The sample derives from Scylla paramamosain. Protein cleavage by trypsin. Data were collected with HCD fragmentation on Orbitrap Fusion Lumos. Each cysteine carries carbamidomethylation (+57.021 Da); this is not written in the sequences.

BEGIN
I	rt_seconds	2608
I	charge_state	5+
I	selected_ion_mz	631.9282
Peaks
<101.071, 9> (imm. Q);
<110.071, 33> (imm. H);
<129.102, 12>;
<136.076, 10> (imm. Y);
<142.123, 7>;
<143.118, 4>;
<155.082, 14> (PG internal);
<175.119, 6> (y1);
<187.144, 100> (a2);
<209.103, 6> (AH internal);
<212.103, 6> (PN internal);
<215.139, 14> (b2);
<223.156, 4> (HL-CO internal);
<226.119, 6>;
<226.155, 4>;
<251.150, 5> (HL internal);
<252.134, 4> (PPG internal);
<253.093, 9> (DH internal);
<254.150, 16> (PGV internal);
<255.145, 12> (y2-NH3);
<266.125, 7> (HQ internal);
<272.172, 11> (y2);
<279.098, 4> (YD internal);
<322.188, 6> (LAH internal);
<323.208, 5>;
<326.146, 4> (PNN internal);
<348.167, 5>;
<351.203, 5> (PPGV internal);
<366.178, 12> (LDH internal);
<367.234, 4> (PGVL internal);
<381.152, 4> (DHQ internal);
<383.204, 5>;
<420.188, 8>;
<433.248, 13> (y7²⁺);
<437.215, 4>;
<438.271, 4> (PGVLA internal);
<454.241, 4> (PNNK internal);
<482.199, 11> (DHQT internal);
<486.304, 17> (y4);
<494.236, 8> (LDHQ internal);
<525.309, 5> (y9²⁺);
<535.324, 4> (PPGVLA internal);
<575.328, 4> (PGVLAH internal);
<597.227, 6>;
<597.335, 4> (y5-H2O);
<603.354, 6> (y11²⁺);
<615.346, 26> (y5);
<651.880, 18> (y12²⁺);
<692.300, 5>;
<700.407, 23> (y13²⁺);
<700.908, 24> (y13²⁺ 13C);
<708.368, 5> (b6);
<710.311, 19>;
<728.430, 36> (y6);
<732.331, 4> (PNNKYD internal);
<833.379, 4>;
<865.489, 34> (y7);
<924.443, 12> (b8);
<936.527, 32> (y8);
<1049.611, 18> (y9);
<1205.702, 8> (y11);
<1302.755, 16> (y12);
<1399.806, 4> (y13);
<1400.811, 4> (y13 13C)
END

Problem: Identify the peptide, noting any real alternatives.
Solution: TILDHQTDPNNKYDTPPGVLAHLETLPR [0.99]

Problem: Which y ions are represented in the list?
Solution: y1, y2, y4, y5, y6, y7, y8, y9, y11, y12 and y13.

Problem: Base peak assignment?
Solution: The ion a2 accounts for m/z 187.144: the first 2 residues (TI), charge 1+, minus CO.

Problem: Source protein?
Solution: Cryptocyanin (O3P69_003807, A0AAW0UFM7), residues 390 to 417.